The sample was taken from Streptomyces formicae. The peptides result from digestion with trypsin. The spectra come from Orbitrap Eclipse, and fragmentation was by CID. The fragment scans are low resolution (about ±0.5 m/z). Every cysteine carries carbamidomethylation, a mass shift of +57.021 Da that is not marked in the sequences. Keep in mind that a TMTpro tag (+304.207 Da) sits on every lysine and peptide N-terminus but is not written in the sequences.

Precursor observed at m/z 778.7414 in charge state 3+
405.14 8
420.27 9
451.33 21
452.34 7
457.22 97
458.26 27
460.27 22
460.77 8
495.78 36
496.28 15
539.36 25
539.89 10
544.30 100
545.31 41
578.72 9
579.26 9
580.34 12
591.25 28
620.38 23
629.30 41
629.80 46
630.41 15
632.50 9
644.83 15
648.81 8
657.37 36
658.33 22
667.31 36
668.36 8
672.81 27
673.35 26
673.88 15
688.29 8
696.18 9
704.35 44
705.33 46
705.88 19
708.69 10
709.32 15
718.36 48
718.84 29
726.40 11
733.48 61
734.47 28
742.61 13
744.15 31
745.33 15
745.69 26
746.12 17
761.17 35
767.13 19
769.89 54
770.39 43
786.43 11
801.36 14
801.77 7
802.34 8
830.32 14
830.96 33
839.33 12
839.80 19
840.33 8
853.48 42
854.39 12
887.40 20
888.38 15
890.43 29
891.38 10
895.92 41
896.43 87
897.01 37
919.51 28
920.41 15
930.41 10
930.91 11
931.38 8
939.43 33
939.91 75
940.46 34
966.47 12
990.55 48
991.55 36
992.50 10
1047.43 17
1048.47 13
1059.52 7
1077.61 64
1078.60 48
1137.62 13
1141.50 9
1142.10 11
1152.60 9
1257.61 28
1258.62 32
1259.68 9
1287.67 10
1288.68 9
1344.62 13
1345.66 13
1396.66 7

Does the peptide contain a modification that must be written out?
No modification to report.

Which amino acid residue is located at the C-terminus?
R, that is, arginine.

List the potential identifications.
TDVLWASPICTEISPAGGR [0.99]

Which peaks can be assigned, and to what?
mz,ion
457.22,y5
458.26,y5 isotope
544.30,y6
545.31,y6 isotope
620.38,b3
629.80,y12^2+
644.83,b9^2+
657.37,y7
672.81,y13^2+
708.69,y14^2+
733.48,b4
734.47,b4 isotope
786.43,y8
801.36,y15^2+
887.40,y9
896.43,b13^2+
919.51,b5
920.41,b5 isotope
939.91,b14^2+
990.55,b6
991.55,b6 isotope
1047.43,y10
1048.47,y10 isotope
1059.52,b7-H2O
1077.61,b7
1078.60,b7 isotope
1257.61,y12
1287.67,b9
1288.68,b9 isotope
1344.62,y13
1345.66,y13 isotope